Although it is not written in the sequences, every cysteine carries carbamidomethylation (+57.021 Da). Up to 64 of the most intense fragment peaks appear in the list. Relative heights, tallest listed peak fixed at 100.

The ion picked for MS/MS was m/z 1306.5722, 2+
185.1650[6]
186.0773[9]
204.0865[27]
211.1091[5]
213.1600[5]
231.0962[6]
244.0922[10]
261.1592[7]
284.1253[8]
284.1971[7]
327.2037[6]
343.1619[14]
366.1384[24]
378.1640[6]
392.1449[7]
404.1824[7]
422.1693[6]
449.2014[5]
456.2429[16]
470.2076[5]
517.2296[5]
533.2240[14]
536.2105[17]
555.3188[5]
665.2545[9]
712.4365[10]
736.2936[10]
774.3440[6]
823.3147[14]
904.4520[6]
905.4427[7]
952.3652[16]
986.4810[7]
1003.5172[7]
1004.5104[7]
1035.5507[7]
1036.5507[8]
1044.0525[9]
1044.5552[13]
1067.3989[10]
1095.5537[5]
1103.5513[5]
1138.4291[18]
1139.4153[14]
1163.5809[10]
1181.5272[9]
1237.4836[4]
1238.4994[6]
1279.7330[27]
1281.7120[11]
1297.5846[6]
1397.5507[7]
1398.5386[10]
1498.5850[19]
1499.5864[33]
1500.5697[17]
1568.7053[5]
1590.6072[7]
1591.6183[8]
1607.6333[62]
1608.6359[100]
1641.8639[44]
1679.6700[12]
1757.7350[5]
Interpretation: no confident match

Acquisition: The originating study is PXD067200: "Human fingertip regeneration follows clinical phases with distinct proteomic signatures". The origin of the sample is Homo sapiens. Sample details: material: wound fluid; clinical group: fingertip amputation wound; treatment: silicone finger cap. The protein sample was treated with trypsin for digestion. Spectra were acquired on Q Exactive HF.